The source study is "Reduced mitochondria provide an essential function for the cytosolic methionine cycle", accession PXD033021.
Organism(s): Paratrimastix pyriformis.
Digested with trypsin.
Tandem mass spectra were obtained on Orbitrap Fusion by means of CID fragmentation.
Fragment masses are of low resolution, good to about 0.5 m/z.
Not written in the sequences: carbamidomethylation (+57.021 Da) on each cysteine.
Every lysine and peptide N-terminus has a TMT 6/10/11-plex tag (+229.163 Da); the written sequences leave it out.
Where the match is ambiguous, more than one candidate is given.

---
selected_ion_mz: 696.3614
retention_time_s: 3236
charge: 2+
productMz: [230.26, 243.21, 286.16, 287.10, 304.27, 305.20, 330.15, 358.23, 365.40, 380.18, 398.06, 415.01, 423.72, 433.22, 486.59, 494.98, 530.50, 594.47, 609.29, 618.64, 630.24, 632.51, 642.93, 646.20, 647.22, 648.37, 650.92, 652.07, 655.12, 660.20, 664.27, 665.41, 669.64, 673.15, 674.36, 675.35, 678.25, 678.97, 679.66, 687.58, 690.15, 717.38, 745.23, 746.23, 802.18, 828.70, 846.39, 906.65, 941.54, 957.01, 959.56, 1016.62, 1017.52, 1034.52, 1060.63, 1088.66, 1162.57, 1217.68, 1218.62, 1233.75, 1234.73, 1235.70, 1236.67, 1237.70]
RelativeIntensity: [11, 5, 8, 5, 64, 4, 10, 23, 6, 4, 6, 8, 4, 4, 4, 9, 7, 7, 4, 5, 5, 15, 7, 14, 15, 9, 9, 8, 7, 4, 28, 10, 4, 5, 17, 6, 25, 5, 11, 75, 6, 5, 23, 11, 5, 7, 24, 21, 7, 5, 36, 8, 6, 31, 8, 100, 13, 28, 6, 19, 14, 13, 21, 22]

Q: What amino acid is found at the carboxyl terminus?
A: Arginine, i.e. R.

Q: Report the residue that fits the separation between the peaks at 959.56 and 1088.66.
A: The observed gap, 129.10, agrees with the residue mass of glutamate (E), 129.04.

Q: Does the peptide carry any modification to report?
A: No modifications to list.

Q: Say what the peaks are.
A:
- y(2)-H2O, 286.16
- y(2), 304.27
- a(1), 330.15
- b(1), 358.23
- y(3), 433.22
- y(5)-NH3, 630.24
- b(3), 646.20
- y(5), 647.22
- precursor-H2O++, 687.58
- a(4), 717.38
- b(4), 745.23
- b(5), 846.39
- y(7), 906.65
- b(6)-H2O, 941.54
- b(6), 959.56
- y(8)-H2O, 1016.62
- y(8), 1034.52
- a(7), 1060.63
- b(7), 1088.66
- b(8), 1217.68
- b(8) isotope, 1218.62

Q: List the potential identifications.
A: {"QQCVTLEER": 0.99}

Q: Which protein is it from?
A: Uncharacterized protein (PAPYR_6727, A0ABQ8UK83), residues 1606 to 1614.

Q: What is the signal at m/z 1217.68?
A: Identity of m/z 1217.68: b(8) - the first 8 residues (QQCVTLEE), charge 1+.

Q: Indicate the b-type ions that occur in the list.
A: b1, b3, b4, b5, b6, b7 and b8.